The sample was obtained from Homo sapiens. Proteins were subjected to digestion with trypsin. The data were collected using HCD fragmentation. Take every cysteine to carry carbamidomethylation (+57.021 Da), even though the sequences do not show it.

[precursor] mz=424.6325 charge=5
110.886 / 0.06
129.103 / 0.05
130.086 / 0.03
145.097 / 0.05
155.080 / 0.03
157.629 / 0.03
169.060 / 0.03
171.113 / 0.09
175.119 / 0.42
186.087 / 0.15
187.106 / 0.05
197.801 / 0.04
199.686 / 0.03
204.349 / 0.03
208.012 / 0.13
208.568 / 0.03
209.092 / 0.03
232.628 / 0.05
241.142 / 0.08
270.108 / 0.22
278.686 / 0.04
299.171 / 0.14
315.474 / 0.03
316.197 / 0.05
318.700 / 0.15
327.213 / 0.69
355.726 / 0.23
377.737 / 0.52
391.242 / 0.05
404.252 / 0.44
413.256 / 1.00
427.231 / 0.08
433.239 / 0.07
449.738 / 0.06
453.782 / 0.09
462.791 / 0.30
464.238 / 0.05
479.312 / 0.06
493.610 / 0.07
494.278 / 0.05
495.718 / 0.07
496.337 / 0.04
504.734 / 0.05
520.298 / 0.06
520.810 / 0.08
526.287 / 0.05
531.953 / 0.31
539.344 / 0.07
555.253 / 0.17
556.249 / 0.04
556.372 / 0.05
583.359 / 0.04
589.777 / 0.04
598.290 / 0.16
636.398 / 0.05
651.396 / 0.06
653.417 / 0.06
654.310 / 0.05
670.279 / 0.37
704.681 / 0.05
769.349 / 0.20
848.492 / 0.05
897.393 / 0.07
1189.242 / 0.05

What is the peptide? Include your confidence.
IGQQVDREPGDVATPPRKR
P(correct): 0.99

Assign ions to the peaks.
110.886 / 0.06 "?"
129.103 / 0.05 "?"
130.086 / 0.03 "?"
145.097 / 0.05 "?"
155.080 / 0.03 "PG internal"
157.629 / 0.03 "?"
169.060 / 0.03 "?"
171.113 / 0.09 "b2"
175.119 / 0.42 "y1"
186.087 / 0.15 "GQ internal"
187.106 / 0.05 "?"
197.801 / 0.04 "?"
199.686 / 0.03 "?"
204.349 / 0.03 "?"
208.012 / 0.13 "?"
208.568 / 0.03 "?"
209.092 / 0.03 "?"
232.628 / 0.05 "?"
241.142 / 0.08 "?"
270.108 / 0.22 "PGD internal"
278.686 / 0.04 "y4(2+)"
299.171 / 0.14 "b3"
315.474 / 0.03 "?"
316.197 / 0.05 "?"
318.700 / 0.15 "y5-17(2+)"
327.213 / 0.69 "y5(2+)"
355.726 / 0.23 "?"
377.737 / 0.52 "y6(2+)"
391.242 / 0.05 "?"
404.252 / 0.44 "y7-18(2+)"
413.256 / 1.00 "y7(2+)"
427.231 / 0.08 "b4"
433.239 / 0.07 "?"
449.738 / 0.06 "?"
453.782 / 0.09 "y8-18(2+)"
462.791 / 0.30 "y8(2+)"
464.238 / 0.05 "?"
479.312 / 0.06 "?"
493.610 / 0.07 "y13(3+)"
494.278 / 0.05 "?"
495.718 / 0.07 "?"
496.337 / 0.04 "?"
504.734 / 0.05 "?"
520.298 / 0.06 "y9(2+)"
520.810 / 0.08 "?"
526.287 / 0.05 "?"
531.953 / 0.31 "y14(3+)"
539.344 / 0.07 "y4-17"
555.253 / 0.17 "?"
556.249 / 0.04 "?"
556.372 / 0.05 "y4"
583.359 / 0.04 "?"
589.777 / 0.04 "b11-17(2+)"
598.290 / 0.16 "b11(2+)"
636.398 / 0.05 "y5-17"
651.396 / 0.06 "?"
653.417 / 0.06 "y5"
654.310 / 0.05 "?"
670.279 / 0.37 "?"
704.681 / 0.05 "?"
769.349 / 0.20 "?"
848.492 / 0.05 "?"
897.393 / 0.07 "?"
1189.242 / 0.05 "?"